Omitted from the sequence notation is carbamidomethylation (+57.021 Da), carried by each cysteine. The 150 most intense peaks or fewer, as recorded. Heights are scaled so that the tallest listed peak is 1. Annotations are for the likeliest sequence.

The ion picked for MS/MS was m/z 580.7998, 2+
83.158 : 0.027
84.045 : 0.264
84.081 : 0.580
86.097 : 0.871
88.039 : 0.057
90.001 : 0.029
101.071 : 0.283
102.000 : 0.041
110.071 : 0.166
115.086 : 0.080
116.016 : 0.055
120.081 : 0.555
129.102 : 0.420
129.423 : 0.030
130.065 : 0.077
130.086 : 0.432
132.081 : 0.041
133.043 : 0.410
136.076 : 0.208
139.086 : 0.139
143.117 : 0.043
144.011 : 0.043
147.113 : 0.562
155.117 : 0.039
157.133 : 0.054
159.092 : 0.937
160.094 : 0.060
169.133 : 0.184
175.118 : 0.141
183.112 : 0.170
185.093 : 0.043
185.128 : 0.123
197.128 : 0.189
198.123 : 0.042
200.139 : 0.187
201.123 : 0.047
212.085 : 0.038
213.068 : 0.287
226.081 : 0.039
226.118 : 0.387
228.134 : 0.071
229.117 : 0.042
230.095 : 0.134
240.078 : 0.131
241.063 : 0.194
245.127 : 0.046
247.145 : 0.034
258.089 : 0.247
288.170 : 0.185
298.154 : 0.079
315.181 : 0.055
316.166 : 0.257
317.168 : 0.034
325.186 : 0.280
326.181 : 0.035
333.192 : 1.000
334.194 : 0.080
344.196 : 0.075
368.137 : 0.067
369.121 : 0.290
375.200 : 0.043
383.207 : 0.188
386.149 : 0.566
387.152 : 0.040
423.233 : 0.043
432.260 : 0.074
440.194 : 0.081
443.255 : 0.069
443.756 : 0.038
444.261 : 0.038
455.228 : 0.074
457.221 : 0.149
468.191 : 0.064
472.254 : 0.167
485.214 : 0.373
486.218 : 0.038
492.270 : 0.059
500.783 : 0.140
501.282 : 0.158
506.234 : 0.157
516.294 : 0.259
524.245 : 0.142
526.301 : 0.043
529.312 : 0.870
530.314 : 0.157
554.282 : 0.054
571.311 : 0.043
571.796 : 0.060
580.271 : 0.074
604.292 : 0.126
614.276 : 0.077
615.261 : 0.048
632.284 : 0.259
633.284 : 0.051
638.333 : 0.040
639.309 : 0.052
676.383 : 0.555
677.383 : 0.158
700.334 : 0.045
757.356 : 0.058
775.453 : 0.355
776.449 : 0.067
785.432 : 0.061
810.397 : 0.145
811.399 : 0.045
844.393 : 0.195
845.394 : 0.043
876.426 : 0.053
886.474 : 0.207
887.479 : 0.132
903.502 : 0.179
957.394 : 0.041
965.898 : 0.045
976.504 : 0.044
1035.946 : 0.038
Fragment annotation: 147.113 = y1 | 333.192 = y2 | 432.260 = y3 | 529.312 = y4 | 676.383 = y5 | 775.453 = y6 | 903.502 = y7 | 500.783 = y8^2+ | 258.089 = b2 | 386.149 = b3 | 485.214 = b4 | 632.284 = b5 | 129.102 = y1-H2O | 130.086 = y1-NH3 | 315.181 = y2-H2O | 316.166 = y2-NH3 | 886.474 = y7-NH3 | 492.270 = y8-NH3^2+ | 240.078 = b2-H2O | 368.137 = b3-H2O | 369.121 = b3-NH3 | 468.191 = b4-NH3 | 614.276 = b5-H2O | 615.261 = b5-NH3 | 810.397 = b7-H2O | 133.043 = a1 | 230.095 = a2 | 457.221 = a4 | 604.292 = a5 | 571.796 = precursor-H2O^2+ | 169.133 = internal-PV-CO | 197.128 = internal-PV | 198.123 = internal-PQ-CO | 200.139 = internal-QV-CO | 226.118 = internal-PQ | 228.134 = internal-QV | 245.127 = internal-FP | 247.145 = internal-VF | 325.186 = internal-PQV | 344.196 = internal-VFP | 375.200 = internal-QVF | 383.207 = internal-PVW | 472.254 = internal-PQVF | 84.045 = imm. Q-NH3 | 84.081 = imm. K-NH3 | 101.071 = imm. Q | 120.081 = imm. F | 159.092 = imm. W | 160.094 = imm. W M+1 | 317.168 = y2-NH3 M+1 | 334.194 = y2 M+1 | 387.152 = b3 M+1 | 486.218 = b4 M+1 | 501.282 = y8^2+ M+1 | 530.314 = y4 M+1 | 633.284 = b5 M+1 | 677.383 = y5 M+1 | 811.399 = b7-H2O M+1 | 887.479 = y7-NH3 M+1
ID: CPQVFPVWK, high, 99%
Modifications: only the fixed ones | Monoisotopic mass: 1159.5848 Da | Mass error: +0.2 ppm | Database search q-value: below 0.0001 | From protein: Choline transporter-like protein (MEDL_39731, A0A8S3TC62) | Residues: 157-165 | Observed mass: 1159.585 Da

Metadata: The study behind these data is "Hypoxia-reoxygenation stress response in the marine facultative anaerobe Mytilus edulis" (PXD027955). The biological source of the sample is Mytilus edulis. Sample details: material: digestive gland mitochondria; extract: phosphoprotein enrichment; treatment: hypoxia-reoxygenation (10 min anoxia, 15 min reoxygenation). The protease here was trypsin. Recorded on Q Exactive.